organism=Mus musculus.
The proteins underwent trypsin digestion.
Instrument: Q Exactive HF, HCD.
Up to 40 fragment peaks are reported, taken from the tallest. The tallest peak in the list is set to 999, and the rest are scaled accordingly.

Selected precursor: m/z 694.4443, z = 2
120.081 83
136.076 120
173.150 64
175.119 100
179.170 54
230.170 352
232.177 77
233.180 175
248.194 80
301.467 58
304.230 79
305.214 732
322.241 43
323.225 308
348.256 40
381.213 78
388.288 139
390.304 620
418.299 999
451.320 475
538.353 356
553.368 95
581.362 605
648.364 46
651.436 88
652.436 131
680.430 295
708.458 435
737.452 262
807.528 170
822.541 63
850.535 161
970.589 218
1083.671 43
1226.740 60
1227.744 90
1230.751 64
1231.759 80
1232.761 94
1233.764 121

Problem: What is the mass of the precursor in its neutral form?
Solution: By the relation M = (m/z − 1.00728) × 2, M is 1386.874 Da.

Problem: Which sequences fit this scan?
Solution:
- [+304.2071]-IYVGLSK[+304.2071], probability 0.99

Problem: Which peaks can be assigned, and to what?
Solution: 451.320 -> y1; 538.353 -> y2; 651.436 -> y3; 708.458 -> y4; 807.528 -> y5; 970.589 -> y6; 418.299 -> b1; 581.362 -> b2; 680.430 -> b3; 737.452 -> b4; 850.535 -> b5; 390.304 -> a1; 553.368 -> a2; 652.436 -> a3; 822.541 -> a5; 136.076 -> immonium Y; 305.214 -> whole tag

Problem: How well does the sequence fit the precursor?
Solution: Calculated m/z: 694.4439; error: +0.6 ppm.